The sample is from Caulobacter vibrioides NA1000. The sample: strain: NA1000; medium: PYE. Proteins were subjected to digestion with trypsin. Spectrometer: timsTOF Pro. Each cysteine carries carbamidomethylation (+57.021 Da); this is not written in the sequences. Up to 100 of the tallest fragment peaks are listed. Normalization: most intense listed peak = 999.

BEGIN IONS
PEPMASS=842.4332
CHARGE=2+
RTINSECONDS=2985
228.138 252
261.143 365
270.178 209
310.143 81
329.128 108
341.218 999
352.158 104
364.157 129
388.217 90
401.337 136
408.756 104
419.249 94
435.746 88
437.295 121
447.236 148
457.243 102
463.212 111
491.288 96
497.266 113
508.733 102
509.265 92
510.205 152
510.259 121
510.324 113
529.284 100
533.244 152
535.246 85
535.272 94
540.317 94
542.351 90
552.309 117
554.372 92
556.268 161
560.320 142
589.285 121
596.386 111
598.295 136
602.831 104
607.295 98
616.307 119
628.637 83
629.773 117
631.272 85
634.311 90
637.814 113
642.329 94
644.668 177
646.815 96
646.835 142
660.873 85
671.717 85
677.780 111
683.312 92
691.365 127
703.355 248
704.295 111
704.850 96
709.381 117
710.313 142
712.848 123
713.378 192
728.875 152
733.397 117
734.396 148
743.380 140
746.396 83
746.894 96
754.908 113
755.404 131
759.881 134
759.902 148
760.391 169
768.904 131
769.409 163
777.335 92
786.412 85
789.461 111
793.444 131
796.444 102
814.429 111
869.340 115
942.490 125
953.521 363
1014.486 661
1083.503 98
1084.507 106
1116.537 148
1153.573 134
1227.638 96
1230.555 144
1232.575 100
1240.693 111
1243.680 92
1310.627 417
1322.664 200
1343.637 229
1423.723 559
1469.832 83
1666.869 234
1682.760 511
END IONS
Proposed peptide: LNIIDTPGHVDFTIE
Conf.: 0.99
Chemical formula: C76H118N18O25
Calculated monoisotopic mass: 1682.8516 Da
Share of listed intensity explained: 31%
Cleavages seen: 8 of 14
Organism: Caulobacter vibrioides
Precursor neutral mass: 1682.852 Da
Order not shown by the fragments: L1-N2, D5-T6, P7-D11
Marked peaks:
228.138: b2
261.143: y2
341.218: b3
352.158: int HVD
509.265: y4
552.309: b5-NH3
703.355: b13-H2O++
728.875: y13++
759.902: b14-H2O++
760.391: b14-NH3++
768.904: b14++
769.409: b14++ iso1
1014.486: y9
1230.555: y11
1322.664: b12
1343.637: y12
1423.723: b13